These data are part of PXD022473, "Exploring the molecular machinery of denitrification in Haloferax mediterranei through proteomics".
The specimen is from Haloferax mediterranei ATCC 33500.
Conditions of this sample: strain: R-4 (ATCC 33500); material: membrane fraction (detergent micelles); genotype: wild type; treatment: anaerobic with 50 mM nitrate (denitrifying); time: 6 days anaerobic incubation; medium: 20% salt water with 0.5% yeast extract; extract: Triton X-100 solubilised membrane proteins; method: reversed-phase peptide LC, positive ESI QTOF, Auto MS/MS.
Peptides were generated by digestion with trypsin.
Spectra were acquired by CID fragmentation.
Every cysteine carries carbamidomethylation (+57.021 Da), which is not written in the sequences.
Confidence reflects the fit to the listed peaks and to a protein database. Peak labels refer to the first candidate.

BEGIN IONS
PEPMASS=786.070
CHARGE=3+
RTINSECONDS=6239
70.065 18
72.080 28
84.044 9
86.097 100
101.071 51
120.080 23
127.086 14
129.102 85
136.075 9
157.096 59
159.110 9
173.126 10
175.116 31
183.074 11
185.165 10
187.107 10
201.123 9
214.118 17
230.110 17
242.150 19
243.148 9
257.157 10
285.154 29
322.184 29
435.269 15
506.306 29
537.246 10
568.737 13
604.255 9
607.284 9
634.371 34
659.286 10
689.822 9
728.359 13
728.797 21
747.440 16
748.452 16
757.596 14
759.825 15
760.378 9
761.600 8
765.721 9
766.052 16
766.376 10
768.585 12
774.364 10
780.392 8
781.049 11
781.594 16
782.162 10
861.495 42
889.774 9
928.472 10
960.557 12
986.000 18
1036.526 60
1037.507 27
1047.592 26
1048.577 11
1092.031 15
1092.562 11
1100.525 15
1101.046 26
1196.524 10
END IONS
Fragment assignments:
175.116: y1
322.184: y2
435.269: y3
506.306: y4
634.371: y5
747.440: y6
861.495: y7
960.557: y8
1047.592: y9
928.472: y17 2+
986.000: y18 2+
1036.526: y19 2+
157.096: b1
285.154: b2
1196.524: b11
1092.031: y20-NH3 2+
689.822: b13-H2O 2+
129.102: a1
257.157: a2
780.392: prec-NH3 3+
173.126: internal IS-CO
187.107: internal SV
201.123: internal IS
214.118: internal VN
242.150: internal LQ
72.080: immonium V
84.044: immonium Q-NH3
86.097: immonium L/I
101.071: immonium Q
120.080: immonium F
Plausible peptides:
1. (carb)-IQTDADVHGDTISVNLQALFR [90%]
Modified residues: carbamylation on the N-terminus
Theoretical neutral mass: 2355.1819 Da
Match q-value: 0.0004
Observed mass: 2355.188 Da